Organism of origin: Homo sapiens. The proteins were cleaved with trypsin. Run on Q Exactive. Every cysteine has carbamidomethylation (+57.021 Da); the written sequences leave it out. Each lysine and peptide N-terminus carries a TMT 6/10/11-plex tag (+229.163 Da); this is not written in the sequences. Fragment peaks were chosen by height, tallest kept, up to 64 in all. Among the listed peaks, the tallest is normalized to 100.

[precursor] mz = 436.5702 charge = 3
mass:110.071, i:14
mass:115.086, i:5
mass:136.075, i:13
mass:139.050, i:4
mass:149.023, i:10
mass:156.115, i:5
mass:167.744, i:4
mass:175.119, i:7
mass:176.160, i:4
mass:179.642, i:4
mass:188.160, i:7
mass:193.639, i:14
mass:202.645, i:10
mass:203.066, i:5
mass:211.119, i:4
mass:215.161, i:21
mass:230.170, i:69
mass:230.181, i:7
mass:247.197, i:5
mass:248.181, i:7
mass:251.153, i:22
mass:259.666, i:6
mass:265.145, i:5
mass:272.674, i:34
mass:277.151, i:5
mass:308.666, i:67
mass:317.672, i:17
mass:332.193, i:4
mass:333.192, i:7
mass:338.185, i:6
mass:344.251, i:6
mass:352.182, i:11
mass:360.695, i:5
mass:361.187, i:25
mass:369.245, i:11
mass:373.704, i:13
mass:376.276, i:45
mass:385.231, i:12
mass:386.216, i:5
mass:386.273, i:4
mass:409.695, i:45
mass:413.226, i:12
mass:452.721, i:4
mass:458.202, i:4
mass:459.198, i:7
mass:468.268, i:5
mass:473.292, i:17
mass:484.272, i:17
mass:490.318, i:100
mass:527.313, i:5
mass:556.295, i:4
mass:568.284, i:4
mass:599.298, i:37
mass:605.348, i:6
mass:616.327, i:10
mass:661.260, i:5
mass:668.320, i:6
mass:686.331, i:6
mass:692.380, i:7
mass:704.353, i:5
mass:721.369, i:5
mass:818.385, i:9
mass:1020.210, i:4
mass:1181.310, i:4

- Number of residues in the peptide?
  It has 7 residues.

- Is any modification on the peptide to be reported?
  Yes, the peptide bears deamidation on N5.

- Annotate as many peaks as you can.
  376.276 [y1 +K] | 490.318 [y2 +N] | 605.348 [y3 +N(deam)] | 692.380 [y4 +S] | 386.273 [b1 +R] | 193.639 [b1++] | 251.153 [b2++ +D] | 616.327 [b3 +D] | 308.666 [b3++] | 352.182 [b4++ +S] | 818.385 [b5 +N(deam)] | 409.695 [b5++] | 473.292 [y2-NH3] | 484.272 [b2-NH3] | 599.298 [b3-NH3] | 686.331 [b4-NH3] | 458.202 [b6-NH3++] | 203.066 [internal DS] | 230.170 [cleaved tag]

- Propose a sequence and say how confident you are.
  {"RDDSN(deam)NK": "99%"}

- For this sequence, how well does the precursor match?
  The expected m/z is 436.5700, making the error +0.4 ppm.

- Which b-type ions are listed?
  b1, b2, b3, b4 and b5.

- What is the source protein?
  Zinc finger protein 638 (ZNF638, Q14966), residues 1502 to 1508.